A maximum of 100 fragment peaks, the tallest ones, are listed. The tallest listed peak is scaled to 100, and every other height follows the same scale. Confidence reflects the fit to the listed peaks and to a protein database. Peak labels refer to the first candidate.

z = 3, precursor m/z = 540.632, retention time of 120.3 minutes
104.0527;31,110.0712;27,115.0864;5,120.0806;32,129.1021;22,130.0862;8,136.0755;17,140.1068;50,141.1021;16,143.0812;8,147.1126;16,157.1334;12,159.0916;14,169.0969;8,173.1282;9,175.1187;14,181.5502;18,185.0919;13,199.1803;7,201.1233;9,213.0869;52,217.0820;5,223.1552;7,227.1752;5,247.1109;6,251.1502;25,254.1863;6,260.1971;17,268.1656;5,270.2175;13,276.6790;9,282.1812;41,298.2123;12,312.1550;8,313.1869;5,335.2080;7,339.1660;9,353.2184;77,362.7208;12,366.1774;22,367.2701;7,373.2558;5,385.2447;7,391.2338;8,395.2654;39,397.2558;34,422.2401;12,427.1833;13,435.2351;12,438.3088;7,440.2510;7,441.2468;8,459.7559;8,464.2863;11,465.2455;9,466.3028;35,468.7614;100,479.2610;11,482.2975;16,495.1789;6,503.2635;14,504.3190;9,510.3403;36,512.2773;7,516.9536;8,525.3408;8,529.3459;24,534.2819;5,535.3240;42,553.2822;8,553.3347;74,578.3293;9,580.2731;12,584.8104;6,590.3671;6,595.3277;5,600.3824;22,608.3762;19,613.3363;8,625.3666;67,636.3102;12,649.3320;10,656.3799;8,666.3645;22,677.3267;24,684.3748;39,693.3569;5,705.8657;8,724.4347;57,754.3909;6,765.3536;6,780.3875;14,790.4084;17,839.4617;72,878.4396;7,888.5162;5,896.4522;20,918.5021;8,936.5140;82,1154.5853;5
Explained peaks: 147.11 y1; 260.20 y2; 397.26 y3; 510.34 y4; 625.37 y5; 313.19 y5^2+; 724.43 y6; 362.72 y6^2+; 839.46 y7; 936.51 y8; 468.76 y8^2+; 534.28 y9^2+; 1154.59 y10; 516.95 y13^3+; 169.10 b2; 353.22 b3; 466.30 b4; 553.33 b5; 684.37 b6; 896.45 b8; 129.10 y1-H2O; 130.09 y1-NH3; 918.50 y8-H2O; 459.76 y8-H2O^2+; 335.21 b3-H2O; 535.32 b5-H2O; 268.17 b5-H2O^2+; 666.36 b6-H2O; 878.44 b8-H2O; 141.10 a2; 438.31 a4; 525.34 a5; 656.38 a6; 173.13 IS-CO internal; 185.09 PD-CO internal; 201.12 IS internal; 213.09 PD internal; 223.16 LH-CO internal; 251.15 LH internal; 254.19 PK[+56.0262]-CO internal; 270.22 K[+56.0262]I-CO internal; 282.18 PK[+56.0262] internal; 298.21 K[+56.0262]I internal; 312.16 PDV internal; 366.18 DLH internal; 385.24 K[+56.0262]IS internal; 395.27 PK[+56.0262]I internal; 427.18 PDVD internal; 465.25 VDLH internal; 479.26 DLHL internal; 482.30 PK[+56.0262]IS internal; 613.34 PK[+56.0262]ISM internal; 677.33 PDVDLH internal; 104.05 Imm-M; 110.07 Imm-H
First choice: APK[+56.0262]ISMPDVDLHLK - doubtful

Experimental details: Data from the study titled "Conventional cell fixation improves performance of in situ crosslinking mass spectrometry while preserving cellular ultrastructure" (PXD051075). Species in the dataset: Escherichia coli and Homo sapiens. Conditions of this sample: strain: A549; material: cells; treatment: 4% formaldehyde fixation; dose: 1 mM labeling reagent; time: 30 min labeling; medium: Ham's F-12K with 10% FBS. Protein cleavage by trypsin. The measurements used Orbitrap Eclipse as the mass spectrometer and HCD for fragmentation.